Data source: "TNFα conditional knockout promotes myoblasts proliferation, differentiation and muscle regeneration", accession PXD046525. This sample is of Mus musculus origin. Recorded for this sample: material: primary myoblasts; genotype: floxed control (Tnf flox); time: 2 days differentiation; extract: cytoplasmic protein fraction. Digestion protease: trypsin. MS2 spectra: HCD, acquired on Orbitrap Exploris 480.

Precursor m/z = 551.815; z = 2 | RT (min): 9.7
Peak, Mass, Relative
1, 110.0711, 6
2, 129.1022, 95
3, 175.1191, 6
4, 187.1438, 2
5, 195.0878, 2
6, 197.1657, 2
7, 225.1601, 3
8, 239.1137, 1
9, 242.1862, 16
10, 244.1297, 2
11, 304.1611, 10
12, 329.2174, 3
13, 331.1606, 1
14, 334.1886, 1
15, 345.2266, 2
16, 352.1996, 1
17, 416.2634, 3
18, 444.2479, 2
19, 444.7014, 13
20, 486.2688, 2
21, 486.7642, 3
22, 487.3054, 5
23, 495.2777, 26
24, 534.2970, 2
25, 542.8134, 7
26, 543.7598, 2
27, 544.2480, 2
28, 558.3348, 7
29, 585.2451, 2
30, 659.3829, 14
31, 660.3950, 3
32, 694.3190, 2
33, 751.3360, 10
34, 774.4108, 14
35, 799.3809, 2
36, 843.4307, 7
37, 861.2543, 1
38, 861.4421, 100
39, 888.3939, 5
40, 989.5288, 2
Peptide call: LKSDTAAAAVR
Est. probability: 99%
Matched intensity: 58%; Bonds covered: 9 of 10; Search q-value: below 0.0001; Source protein: Ubiquitin-like modifier-activating enzyme 1 (Uba1, Q02053); Residues: 527-537; Protein's organism: Mus musculus; Precursor neutral mass: 1101.615 Da; Order taken from the database: A9-V10
Fragment assignments:
861.4421,y(9)+
495.2777,y(10)++
242.1862,b(2)+
774.4108,y(8)+
659.3829,y(7)+
542.8134,precursor-H2O++
558.3348,y(6)+
843.4307,y(9)-H2O+
175.1191,y(1)+
487.3054,y(5)+
329.2174,b(3)+
486.7642,y(10)-NH3++
416.2634,y(4)+
225.1601,b(2)-NH3+
486.2688,y(10)-H2O++
444.2479,b(4)+
989.5288,y(10)+
244.1297,TAA internal
345.2266,y(3)+
331.1606,KSD internal
Likely also present: ITHGQFDER [z=2] - y(2)+ 304.1611, b(3)+ 352.1996, y(5)+ 694.3190, y(6)+ 751.3360, y(7)+ 888.3939